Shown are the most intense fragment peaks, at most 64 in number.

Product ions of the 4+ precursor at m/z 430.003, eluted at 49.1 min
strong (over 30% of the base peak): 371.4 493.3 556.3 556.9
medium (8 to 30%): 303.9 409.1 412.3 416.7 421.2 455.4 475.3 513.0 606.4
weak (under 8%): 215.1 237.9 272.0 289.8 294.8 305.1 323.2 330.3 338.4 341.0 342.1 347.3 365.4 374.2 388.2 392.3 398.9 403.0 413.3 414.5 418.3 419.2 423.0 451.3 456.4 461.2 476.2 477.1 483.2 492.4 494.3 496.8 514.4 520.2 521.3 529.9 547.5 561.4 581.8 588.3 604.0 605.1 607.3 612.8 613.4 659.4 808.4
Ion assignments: [(451.3, "y(1) +K[TMTpro]"), (330.3, "y(3)++ +AH"), (398.9, "y(4)++ +H"), (455.4, "y(5)++ +L"), (513.0, "y(6)++ +D"), (556.3, "y(7)++ +S"), (371.4, "y(7)+++"), (612.8, "y(8)++ +L"), (409.1, "y(8)+++"), (392.3, "b(1) +[TMTpro]-S"), (493.3, "b(2) +T"), (606.4, "b(3) +L"), (475.3, "b(2)-H2O"), (303.9, "b(3)++ or y(5)+++"), (476.2, "b(2)-H2O isotope"), (494.3, "b(2) isotope"), (607.3, "b(3) isotope")]
Peptide: [TMTpro]-STLSDLHAHK[TMTpro] - near certain
Modified residues: a TMTpro tag on the N-terminus and a TMTpro tag on K10
Calculated mass: 1715.9816 Da
Share of listed intensity explained: 59%
Bonds covered: 8 of 9
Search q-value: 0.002
Order not fixed by the main ion series: A8-H9

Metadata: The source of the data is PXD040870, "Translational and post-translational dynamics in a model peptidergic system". The origin of the sample is Rattus norvegicus. The sample: strain: Sprague Dawley; material: supraoptic nucleus (neuronal cell bodies); group: treatments mixed within TMT plex: control and 48 h water deprivation; fraction: 12. Enzyme: trypsin. These are CID spectra acquired on Orbitrap Fusion Lumos. Expect fragment mass errors of up to 0.5 m/z.